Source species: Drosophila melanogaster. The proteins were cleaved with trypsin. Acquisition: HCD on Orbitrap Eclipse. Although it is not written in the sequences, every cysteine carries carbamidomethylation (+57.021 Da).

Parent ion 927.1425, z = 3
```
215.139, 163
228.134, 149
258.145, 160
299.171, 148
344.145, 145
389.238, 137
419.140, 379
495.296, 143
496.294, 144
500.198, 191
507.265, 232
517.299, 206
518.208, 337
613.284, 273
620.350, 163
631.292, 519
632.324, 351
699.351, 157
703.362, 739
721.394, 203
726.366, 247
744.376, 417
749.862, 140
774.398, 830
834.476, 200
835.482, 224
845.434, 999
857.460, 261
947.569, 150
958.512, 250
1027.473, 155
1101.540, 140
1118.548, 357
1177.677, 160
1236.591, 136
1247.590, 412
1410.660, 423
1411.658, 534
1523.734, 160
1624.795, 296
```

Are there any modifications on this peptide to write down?
No modifications to list.

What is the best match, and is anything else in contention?
SSDEVLLIGAGITLYECLAAADQLEK
Assignment confidence: 99%

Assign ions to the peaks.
{"215.139": "IT internal", "258.145": "y2-H2O", "299.171": "IGAG internal", "344.145": "DEV internal", "389.238": "y3", "419.140": "b4", "500.198": "b5-H2O", "517.299": "y4", "518.208": "b5", "613.284": "b6-H2O", "631.292": "b6", "632.324": "y5", "703.362": "y6", "726.366": "b7-H2O", "744.376": "b7", "774.398": "y7", "845.434": "y8", "857.460": "b8", "958.512": "y9", "1118.548": "y10", "1247.590": "y11", "1410.660": "y12", "1411.658": "y12 isotope", "1523.734": "y13", "1624.795": "y14"}

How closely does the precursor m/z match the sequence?
Referenced to the computed m/z of 927.1405, the error is +2.1 ppm.

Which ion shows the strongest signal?
The peak at m/z 845.434 is y8: the last 8 residues (AAADQLEK), charge 1+.

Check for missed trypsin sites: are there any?
None were missed.